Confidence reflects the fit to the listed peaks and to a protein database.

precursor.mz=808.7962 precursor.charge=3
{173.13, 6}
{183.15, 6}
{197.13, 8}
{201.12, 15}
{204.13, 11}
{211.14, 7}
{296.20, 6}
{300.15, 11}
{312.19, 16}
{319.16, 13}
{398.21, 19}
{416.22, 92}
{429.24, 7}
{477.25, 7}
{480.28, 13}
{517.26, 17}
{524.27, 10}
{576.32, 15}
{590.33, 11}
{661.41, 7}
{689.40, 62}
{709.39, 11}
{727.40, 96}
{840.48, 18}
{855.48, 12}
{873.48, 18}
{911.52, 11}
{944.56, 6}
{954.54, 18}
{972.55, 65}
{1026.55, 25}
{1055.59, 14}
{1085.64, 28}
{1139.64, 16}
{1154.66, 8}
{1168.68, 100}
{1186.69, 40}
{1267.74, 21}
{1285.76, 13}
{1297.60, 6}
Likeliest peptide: LPEHLVPSVITVLDALPLTPN(deam)GK
Estimated probability: 98%
PTMs: deamidation on N21; Molecular formula: C112H186N26O33; Precursor neutral mass: 2423.367 Da; Residues the ladder does not order: L1-P2, E3-H4, P7-S8, P17-L18, G22-K23
Annotated peaks: 204.13 [y2+]; 319.16 [y3+]; 416.22 [y4+]; 517.26 [y5+]; 727.40 [y7+]; 840.48 [y8+]; 911.52 [y9+]; 1026.55 [y10+]; 1139.64 [y11+]; 211.14 [b2+]; 477.25 [b4+]; 590.33 [b5+]; 689.40 [b6+]; 873.48 [b8+]; 972.55 [b9+]; 1085.64 [b10+]; 1186.69 [b11+]; 1285.76 [b12+]; 398.21 [y4-H2O+]; 709.39 [y7-H2O+]; 855.48 [b8-H2O+]; 954.54 [b9-H2O+]; 1168.68 [b11-H2O+]; 1267.74 [b12-H2O+]; 183.15 [a2+]; 312.19 [a3+]; 661.41 [a6+]; 944.56 [a9+]; 173.13 [int(TV-CO)]; 197.13 [int(VP)]; 201.12 [int(TV)]; 300.15 [int(LDA)]; 429.24 [int(TVLD)]; 524.27 [int(PLTPN(deam))]; 576.32 [int(PEHLV)]

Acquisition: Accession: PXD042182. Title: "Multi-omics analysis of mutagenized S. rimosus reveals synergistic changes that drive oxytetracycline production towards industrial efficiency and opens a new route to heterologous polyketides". Sample organism: Streptomyces rimosus subsp. rimosus. Sample details: material: cells. Enzyme: trypsin. Analysis was carried out on Q Exactive HF. The software merged each recognised isotope cluster into one peak at charge 1.